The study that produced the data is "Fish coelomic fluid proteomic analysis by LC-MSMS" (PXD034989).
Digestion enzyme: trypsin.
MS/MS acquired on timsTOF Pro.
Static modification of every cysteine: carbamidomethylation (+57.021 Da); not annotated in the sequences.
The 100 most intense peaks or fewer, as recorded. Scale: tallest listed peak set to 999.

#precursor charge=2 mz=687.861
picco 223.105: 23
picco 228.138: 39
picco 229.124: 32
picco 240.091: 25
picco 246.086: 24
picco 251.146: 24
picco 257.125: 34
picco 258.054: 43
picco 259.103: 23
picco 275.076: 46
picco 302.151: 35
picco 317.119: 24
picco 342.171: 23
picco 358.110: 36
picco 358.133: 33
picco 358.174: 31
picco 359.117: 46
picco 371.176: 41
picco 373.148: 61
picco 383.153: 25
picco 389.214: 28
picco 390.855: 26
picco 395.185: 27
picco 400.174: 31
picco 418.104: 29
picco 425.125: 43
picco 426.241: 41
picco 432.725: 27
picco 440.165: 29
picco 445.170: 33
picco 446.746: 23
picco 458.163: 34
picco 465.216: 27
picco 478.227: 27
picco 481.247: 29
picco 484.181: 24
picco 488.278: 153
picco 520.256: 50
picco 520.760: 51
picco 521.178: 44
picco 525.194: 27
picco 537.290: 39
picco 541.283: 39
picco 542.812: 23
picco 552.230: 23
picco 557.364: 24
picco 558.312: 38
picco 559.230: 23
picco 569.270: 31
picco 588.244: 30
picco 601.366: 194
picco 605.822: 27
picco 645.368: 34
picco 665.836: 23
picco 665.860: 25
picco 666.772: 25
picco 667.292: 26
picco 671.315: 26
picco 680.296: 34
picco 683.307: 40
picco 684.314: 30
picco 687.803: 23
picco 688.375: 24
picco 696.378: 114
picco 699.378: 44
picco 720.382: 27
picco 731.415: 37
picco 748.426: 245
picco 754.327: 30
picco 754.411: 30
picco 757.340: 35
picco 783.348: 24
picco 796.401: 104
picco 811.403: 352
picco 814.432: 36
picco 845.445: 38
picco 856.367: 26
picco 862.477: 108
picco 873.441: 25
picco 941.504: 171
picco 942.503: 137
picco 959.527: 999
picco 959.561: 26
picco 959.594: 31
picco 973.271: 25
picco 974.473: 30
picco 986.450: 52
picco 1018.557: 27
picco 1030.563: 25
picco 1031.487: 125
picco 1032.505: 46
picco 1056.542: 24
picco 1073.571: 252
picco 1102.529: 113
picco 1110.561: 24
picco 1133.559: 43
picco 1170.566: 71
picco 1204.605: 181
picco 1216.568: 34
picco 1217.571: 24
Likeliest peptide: AVMNPNFLNNLK (prob. 99%)
PTMs: none | Chemical formula: C61H99N17O17S | Calculated mass: 1373.7126 Da | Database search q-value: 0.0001 | Order not fixed by the main ion series: A1-V2, N9-K12
Peaks accounted for:
* 488.278 = y4
* 601.366 = y5
* 748.426 = y6
* 862.477 = y7
* 959.527 = y8
* 1073.571 = y9
* 537.290 = y9^2+
* 1204.605 = y10
* 302.151 = b3
* 731.415 = y6-17
* 845.445 = y7-17
* 1056.542 = y9-17
* 757.340 = b7-17